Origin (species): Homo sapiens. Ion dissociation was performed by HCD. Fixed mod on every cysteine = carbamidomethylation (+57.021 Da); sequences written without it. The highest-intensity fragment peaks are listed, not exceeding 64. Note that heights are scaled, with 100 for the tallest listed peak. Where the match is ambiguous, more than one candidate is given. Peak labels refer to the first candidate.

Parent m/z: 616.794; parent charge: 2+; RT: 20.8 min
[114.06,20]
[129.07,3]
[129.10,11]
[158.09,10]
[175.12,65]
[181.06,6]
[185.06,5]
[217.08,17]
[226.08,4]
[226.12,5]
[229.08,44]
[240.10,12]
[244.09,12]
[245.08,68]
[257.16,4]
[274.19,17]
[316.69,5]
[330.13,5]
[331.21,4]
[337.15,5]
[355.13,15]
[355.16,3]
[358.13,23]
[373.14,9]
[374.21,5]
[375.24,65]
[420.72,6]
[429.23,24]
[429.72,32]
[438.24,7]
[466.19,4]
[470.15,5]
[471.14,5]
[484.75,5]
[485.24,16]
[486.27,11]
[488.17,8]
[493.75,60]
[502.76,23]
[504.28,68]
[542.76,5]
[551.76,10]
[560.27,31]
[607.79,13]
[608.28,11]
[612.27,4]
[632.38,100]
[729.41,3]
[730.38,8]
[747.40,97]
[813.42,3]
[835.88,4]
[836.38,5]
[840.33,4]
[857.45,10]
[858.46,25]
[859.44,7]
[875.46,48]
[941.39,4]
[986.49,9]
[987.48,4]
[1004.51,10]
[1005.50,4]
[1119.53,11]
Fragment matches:
ion	m/z
y1	175.12
y2	274.19
y3	375.24
y4	504.28
y5	632.38
y5++	316.69
y6	747.40
y6++	374.21
y7	875.46
y7++	438.24
y8	1004.51
y8++	502.76
y9	1119.53
y9++	560.27
b1	114.06
b2	229.08
b3	358.13
y1-NH3	158.09
y2-NH3	257.16
y4-H2O	486.27
y6-NH3	730.38
y7-H2O	857.45
y7-H2O++	429.23
y7-NH3++	429.72
y8-H2O	986.49
y8-NH3	987.48
y8-H2O++	493.75
y9-NH3++	551.76
b7-H2O	840.33
b8-H2O	941.39
a3	330.13
precursor-H2O++	607.79
precursor-NH3++	608.28
int(DE-CO)	217.08
int(QD)	244.09
int(DE)	245.08
int(DEQ-H2O)	355.13
int(DEQ)	373.14
int(DEQD)	488.17
Peptide matches:
- [+42.0106]-ADEQDKETVR | very high, 99%
Elemental formula: C49H81N15O22 | Matched intensity: 86% | Organism: Homo sapiens | Observed mass: 1231.573 Da | Residues the ladder does not order: none